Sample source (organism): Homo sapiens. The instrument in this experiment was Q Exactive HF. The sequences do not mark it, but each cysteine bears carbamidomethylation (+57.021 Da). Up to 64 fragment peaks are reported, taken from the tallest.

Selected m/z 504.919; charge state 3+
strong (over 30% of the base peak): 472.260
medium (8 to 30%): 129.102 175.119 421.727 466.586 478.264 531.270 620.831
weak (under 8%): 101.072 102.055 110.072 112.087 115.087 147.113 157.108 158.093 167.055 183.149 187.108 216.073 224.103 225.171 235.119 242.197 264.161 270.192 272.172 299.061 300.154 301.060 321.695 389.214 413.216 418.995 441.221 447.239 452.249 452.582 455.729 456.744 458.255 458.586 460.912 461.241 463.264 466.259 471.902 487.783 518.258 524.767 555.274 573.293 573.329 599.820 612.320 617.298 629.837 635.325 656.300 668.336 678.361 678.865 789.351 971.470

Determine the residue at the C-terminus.
R = arginine.

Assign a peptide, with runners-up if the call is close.
  RIPHS(+79.97)PAREVDR (confidence 99%)

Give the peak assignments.
472.260 precursor-H3PO4+++, 175.119 y(1)+, 421.727 y(7)++, 620.831 b(11)-H3PO4++, 629.837 y(11)-H3PO4++, 112.087 imm R-NH3, 573.293 y(10)-H3PO4++, 573.329 b(5)-H3PO4+, 110.072 imm H, 157.108 y(1)-H2O+, 235.119 internal-PH, 270.192 b(2)+, 242.197 a(2)+, 413.216 y(7)-NH3++, 389.214 y(3)+, 102.055 imm E, 668.336 internal-PAREVD, 518.258 y(4)+, 158.093 y(1)-NH3+, 524.767 y(9)-H3PO4++

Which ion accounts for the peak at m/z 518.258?
The ion y(4)+ gives the peak at m/z 518.258; it corresponds to the last 4 residues (EVDR), charge 1+.